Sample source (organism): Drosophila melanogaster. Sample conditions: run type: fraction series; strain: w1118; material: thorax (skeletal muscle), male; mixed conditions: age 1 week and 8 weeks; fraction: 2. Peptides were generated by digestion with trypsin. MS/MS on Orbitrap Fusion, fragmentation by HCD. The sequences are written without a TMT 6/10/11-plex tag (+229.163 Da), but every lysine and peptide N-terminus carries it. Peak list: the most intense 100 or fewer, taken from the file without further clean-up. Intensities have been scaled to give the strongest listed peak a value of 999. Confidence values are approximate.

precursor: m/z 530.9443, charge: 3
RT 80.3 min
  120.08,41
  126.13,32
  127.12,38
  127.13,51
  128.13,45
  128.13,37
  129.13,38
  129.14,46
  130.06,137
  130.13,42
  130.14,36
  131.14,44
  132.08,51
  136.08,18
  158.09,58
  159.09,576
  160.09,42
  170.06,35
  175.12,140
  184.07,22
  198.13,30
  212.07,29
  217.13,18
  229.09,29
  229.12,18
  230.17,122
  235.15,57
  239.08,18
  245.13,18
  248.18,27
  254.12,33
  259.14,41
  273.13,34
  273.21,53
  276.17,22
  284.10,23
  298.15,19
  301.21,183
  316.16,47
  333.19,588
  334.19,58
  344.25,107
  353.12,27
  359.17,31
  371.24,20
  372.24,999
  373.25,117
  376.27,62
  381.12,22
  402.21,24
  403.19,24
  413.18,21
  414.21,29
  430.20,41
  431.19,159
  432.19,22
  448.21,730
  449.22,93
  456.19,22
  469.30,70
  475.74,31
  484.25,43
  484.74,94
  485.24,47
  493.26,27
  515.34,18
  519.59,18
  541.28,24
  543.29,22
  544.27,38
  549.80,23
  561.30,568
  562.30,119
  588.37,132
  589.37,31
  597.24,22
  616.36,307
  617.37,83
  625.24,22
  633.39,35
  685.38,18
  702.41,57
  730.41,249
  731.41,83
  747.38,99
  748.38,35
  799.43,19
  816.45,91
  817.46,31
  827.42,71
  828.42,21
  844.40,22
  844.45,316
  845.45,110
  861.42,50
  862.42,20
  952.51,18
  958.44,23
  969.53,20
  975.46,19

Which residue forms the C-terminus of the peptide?
Arginine [R].

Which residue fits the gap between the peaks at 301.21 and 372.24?
Delta = 71.03; match: alanine (A) (residue mass 71.04).

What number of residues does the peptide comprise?
Its length is 12 residues.

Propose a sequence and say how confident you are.
AAPFNNWLDGTR, 99%

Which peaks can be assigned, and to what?
m/z 372.24: b2
m/z 448.21: y4
m/z 333.19: y3
m/z 159.09: W immonium
m/z 561.30: y5
m/z 844.45: b6
m/z 616.36: b4
m/z 730.41: b5
m/z 301.21: b1
m/z 431.19: y4-17
m/z 175.12: y1
m/z 588.37: a4
m/z 230.17: whole tag
m/z 562.30: y5 iso1
m/z 373.25: b2 iso1
m/z 845.45: b6 iso1
m/z 344.25: a2
m/z 747.38: y6
m/z 449.22: y4 iso1
m/z 816.45: a6
m/z 617.37: b4 iso1
m/z 731.41: b5 iso1
m/z 827.42: b6-17
m/z 469.30: b3
m/z 158.09: y1-17
m/z 334.19: y3 iso1
m/z 702.41: a5
m/z 273.21: a1
m/z 127.13: tag reporter
m/z 861.42: y7
m/z 316.16: y3-17
m/z 129.14: tag reporter
m/z 128.13: tag reporter
m/z 131.14: tag reporter
m/z 130.13: tag reporter
m/z 160.09: W immonium iso1
m/z 259.14: y2-17
m/z 430.20: y4-18
m/z 120.08: F immonium
m/z 127.12: tag reporter
m/z 129.13: tag reporter
m/z 544.27: y5-17
m/z 128.13: tag reporter
m/z 130.14: tag reporter
m/z 748.38: y6 iso1
m/z 126.13: tag reporter
m/z 589.37: a4 iso1
m/z 359.17: int. PFN
m/z 817.46: a6 iso1
m/z 414.21: int. NWL
m/z 229.09: int. NN
m/z 958.44: y8-17
m/z 432.19: y4-17 iso1
m/z 276.17: y2
m/z 844.40: y7-17
m/z 543.29: y5-18
m/z 828.42: b6-17 iso1
m/z 862.42: y7 iso1
m/z 975.46: y8
m/z 229.12: int. LD
m/z 217.13: int. PF-28
m/z 245.13: int. PF